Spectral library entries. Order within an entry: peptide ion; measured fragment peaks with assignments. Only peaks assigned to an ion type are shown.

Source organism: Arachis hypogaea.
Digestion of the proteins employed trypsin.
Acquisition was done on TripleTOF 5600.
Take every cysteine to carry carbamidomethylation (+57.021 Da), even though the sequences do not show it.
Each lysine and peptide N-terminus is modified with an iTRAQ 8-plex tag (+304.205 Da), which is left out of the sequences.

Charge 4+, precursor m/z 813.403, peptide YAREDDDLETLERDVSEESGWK
159.094 (72) "Imm-W"
305.210 (18) "intact tag"
451.314 (100) "y1"
468.271 (24) "b1"
470.237 (18) "b5 2+"
539.310 (11) "b2"
637.399 (16) "y2"
706.334 (17) "b9 2+"
781.448 (17) "y4"
804.878 (9) "b11-NH3 2+"
910.484 (11) "y5"
920.472 (9) "y13 2+"
1004.966 (12) "b14-NH3 2+"
1054.509 (14) "b6"
1126.550 (13) "y7"
1169.527 (83) "b7"
1282.640 (14) "b8"
1496.768 (13) "y10"
1512.710 (15) "b10"
1608.792 (14) "b11-NH3"
2025.952 (12) "b14"
2082.099 (18) "y15"
2324.044 (10) "b17-NH3"
2470.146 (15) "b18"
2614.188 (18) "b20"
2800.271 (11) "b21"
Est. probability: 99%

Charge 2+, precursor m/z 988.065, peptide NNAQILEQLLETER
175.120 (56) "y1"
243.135 (9) "internal LE"
304.165 (10) "y2"
371.191 (10) "internal LEQ"
388.177 (9) "y3-NH3"
405.212 (53) "y3"
419.249 (65) "b1"
505.308 (12) "a2"
517.223 (9) "y4-NH3"
533.295 (54) "b2"
534.253 (24) "y4"
576.333 (20) "a3"
604.329 (60) "b3"
647.334 (33) "y5"
704.395 (18) "a4"
715.354 (17) "b4-NH3"
732.404 (53) "b4"
760.406 (29) "y6"
817.486 (16) "a5"
828.466 (8) "b5-NH3"
845.479 (24) "b5"
871.448 (8) "y7-NH3"
888.482 (15) "y7"
958.573 (25) "b6"
979.032 (17) "parent-H2O 2+"
979.528 (100) "parent-NH3 2+"
999.523 (9) "y8-H2O"
1017.530 (10) "y8"
1087.589 (29) "b7"
1130.598 (31) "y9"
1215.668 (20) "b8"
1243.684 (38) "y10"
1328.735 (12) "b9"
1354.745 (9) "y11-NH3"
1371.738 (20) "y11"
1442.791 (33) "y12"
Est. probability: 99%